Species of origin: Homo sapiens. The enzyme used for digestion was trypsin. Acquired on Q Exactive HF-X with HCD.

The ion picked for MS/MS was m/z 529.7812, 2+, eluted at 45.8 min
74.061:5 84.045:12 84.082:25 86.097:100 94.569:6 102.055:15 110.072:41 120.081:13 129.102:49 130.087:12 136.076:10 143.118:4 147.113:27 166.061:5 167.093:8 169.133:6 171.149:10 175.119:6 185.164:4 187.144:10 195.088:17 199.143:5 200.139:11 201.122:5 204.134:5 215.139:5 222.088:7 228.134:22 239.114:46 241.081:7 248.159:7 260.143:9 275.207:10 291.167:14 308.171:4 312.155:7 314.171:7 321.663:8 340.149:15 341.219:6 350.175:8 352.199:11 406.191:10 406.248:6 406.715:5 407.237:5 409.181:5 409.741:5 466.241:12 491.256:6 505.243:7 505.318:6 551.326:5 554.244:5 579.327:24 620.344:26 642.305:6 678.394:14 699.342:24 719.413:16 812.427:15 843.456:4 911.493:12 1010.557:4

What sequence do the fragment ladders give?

The precursor is at m/z 529.7812, its charge is 2+, and its neutral mass is 1057.548 Da.

Take water plus a proton (19.018) as the start and read the y series from the C-terminus:
y1 147.113: +128.095 = K
y2 275.207: +128.094 = K
y3 406.248: +131.041 = M
y4 505.318: +99.070 = V
y5 620.344: +115.026 = D
y6 719.413: +99.069 = V
Gap between the last y ion and the whole peptide (MH+): 339.14 = an unread stretch

b series, N-terminal residue first, counted from a proton (1.007):
b2 241.081: +240.074 = a gap that could be C + H
b3 340.149: +99.068 = V
b5 554.244: +214.095 = a gap that could be D + V

Reading, N- to C-terminus: <240.074>VVDVMKK (unresolved stretches are given as masses).

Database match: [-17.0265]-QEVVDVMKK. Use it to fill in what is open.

240.074 Da is [-17.0265]-QE, whose residues add up to 240.075.
Peptide mass: 1057.548 Da (calculated).

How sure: very strong
Annotated peaks: y(1)-18 at 129.102; y(1) at 147.113; y(5) at 620.344; Imm-K-17 at 84.082; y(6) at 719.413; b(3) at 340.149; Imm-E at 102.055; a(1) at 84.045; y(1)-17 at 130.087; y(2) at 275.207; a(3) at 312.155; b(2) at 241.081; y(3) at 406.248; y(4) at 505.318; y(7)^2 at 409.741; b(5) at 554.244